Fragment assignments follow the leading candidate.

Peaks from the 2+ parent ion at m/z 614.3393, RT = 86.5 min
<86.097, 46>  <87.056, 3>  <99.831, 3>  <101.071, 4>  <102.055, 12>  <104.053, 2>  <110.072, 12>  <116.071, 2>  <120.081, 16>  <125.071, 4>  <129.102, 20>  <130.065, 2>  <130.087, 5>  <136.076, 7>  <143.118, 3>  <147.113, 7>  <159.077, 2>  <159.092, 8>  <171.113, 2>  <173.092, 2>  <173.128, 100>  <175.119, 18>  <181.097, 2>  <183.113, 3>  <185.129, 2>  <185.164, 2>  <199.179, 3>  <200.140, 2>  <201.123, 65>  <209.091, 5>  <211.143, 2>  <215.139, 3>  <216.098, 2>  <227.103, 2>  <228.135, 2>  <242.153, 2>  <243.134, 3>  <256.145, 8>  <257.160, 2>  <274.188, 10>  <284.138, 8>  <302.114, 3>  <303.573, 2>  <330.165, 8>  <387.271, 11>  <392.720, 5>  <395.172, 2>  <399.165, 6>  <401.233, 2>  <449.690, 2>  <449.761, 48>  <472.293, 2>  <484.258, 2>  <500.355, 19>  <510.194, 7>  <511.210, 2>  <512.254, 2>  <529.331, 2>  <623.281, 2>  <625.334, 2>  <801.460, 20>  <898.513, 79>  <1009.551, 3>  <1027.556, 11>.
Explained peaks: y1 +R at 175.12, y2 +V at 274.19, y3 +L at 387.27, y4 +L at 500.36, y6 +WD at 801.46, y6++ at 401.23, y7 +P at 898.51, y7++ at 449.76, y8 +E at 1027.56, b2 +SL at 201.12, b3 +E at 330.17, y2-NH3 at 257.16, y6-NH3++ at 392.72, y8-H2O at 1009.55, b2-H2O at 183.11, a2 at 173.13, internal-EP-H2O at 209.09, internal-LE-CO at 215.14, internal-EP at 227.10, internal-LE at 243.13, internal-PW-CO at 256.15, internal-PW at 284.14, internal-WD at 302.11, internal-PWD at 399.17, internal-PWDLL at 625.33, Imm-L/I at 86.10, Imm-E at 102.06, Imm-W at 159.09
Proposed peptide: SLEPWDLLVR
Confidence in the match: near certain, 99%
Modifications: none; Formula: C57H90N14O16; Intensity explained: 79%; Bonds covered: 7 of 9; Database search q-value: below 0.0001; Neutral mass: 1226.664 Da

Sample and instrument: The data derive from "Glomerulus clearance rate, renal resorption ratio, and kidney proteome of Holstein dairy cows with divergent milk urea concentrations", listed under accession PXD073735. Sampled organism(s): Bos taurus. Sample details: strain: German Holstein; material: kidney cortex and medulla; medium: total mixed ration, 15% crude protein. Protease for the digest: trypsin. The measurements were made on Q Exactive HF.